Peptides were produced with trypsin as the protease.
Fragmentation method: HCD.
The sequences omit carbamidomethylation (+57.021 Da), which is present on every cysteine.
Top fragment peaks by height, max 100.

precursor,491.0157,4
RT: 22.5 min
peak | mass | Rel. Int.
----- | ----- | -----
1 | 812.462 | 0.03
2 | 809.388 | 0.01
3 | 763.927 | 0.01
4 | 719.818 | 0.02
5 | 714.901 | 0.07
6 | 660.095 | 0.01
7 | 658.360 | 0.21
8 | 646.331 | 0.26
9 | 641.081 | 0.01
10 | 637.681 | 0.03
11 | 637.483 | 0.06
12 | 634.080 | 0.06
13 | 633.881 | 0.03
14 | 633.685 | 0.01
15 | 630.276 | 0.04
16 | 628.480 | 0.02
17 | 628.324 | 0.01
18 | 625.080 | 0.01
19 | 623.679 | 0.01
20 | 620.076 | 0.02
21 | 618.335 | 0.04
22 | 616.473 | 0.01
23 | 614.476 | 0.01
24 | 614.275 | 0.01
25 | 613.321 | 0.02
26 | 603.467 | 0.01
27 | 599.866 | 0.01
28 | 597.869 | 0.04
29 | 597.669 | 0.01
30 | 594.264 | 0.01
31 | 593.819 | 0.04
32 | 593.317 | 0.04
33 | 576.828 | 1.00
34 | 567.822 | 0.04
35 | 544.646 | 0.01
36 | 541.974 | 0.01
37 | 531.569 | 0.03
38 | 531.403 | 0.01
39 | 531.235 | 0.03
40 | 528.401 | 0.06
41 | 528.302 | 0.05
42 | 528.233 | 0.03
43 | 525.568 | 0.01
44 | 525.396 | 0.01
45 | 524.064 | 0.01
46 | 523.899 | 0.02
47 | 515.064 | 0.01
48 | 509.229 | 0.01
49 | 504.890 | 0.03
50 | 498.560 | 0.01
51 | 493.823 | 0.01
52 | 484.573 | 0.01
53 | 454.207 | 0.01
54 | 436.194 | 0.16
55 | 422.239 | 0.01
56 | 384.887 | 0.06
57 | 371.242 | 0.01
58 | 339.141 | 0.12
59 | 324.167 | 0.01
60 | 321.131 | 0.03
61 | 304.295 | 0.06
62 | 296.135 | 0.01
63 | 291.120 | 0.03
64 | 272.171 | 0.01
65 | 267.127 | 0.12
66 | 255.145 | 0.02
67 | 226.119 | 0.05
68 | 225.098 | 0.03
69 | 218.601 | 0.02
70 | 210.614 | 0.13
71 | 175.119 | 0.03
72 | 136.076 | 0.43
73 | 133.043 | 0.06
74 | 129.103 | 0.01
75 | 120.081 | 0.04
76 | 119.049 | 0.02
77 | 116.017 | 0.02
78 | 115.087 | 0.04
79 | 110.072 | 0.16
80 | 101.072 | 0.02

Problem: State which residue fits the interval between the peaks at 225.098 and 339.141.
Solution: Measured gap 114.043 versus residue mass 114.043: a match to asparagine (N).

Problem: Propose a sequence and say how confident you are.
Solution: {"HSNPPLYPSRPSVGTVPR": 0.99}

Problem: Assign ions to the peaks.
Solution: 110.072 immonium H, 136.076 immonium Y, 175.119 y(1), 218.601 b(4)++, 225.098 b(2), 255.145 y(2)-NH3, 267.127 b(5)++, 272.171 y(2), 321.131 b(3)-H2O, 339.141 b(3), 371.242 y(3), 384.887 y(11)+++, 422.239 int(NPPL), 436.194 b(4), 528.302 y(10)++, 567.822 y(11)-H2O++, 576.828 y(11)++, 618.335 a(6), 628.324 b(6)-H2O, 646.331 b(6), 658.360 y(12)++, 714.901 y(13)++, 809.388 b(7), 812.462 y(8)

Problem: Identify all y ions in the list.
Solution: y1, y2, y3, y8, y10, y11, y12 and y13.

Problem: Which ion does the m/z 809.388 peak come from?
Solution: What appears at m/z 809.388 is b(7), namely the first 7 residues (HSNPPLY), charge 1+.

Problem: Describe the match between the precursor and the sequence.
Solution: theoretical_mz=491.0142; error=+3.0 ppm.

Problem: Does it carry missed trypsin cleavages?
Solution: Missed cleavages: none.